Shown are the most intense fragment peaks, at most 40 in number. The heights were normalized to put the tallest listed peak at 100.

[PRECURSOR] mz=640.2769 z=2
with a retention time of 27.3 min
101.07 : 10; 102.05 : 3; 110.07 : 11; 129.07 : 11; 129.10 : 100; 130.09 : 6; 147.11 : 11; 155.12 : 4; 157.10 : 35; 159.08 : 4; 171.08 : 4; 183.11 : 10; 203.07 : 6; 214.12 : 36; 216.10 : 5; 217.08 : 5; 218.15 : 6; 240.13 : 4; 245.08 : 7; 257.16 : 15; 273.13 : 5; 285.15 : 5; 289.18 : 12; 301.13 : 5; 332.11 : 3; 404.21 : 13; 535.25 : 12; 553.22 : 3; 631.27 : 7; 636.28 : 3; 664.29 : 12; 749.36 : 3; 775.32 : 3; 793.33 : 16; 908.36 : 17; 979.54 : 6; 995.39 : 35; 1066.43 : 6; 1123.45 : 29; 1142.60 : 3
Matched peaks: y1 (147.11) | y2 (218.15) | y3 (289.18) | y4 (404.21) | y5 (535.25) | y6 (664.29) | y7 (793.33) | y8 (908.36) | y9 (995.39) | y10 (1066.43) | y11 (1123.45) | b2 (157.10) | b3 (214.12) | b4 (285.15) | y1-NH3 (130.09) | y7-H2O (775.32) | y11-H2O++ (553.22) | a2 (129.10) | a4 (257.16) | precursor-H2O++ (631.27) | int GA-CO (101.07) | int GA (129.07) | int AS (159.08) | int SD (203.07) | int GAS (216.10) | int DE-CO (217.08) | int DE (245.08) | int SDE (332.11) | immonium E (102.05)
Hits:
1) GVGASDEEMDAAK (99%)
Monoisotopic mass: 1278.5398 Da | Share of listed intensity explained: 88% | Protein's organism: Sparus aurata | Precursor neutral mass: 1278.539 Da | Residues whose order the peaks leave open: G1-V2

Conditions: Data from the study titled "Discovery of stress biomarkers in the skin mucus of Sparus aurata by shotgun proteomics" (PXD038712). Organism of origin: Sparus aurata. Sample conditions: material: skin mucus; treatment: repeated net-handling. The proteins had been digested by trypsin. The spectra were recorded on Q Exactive.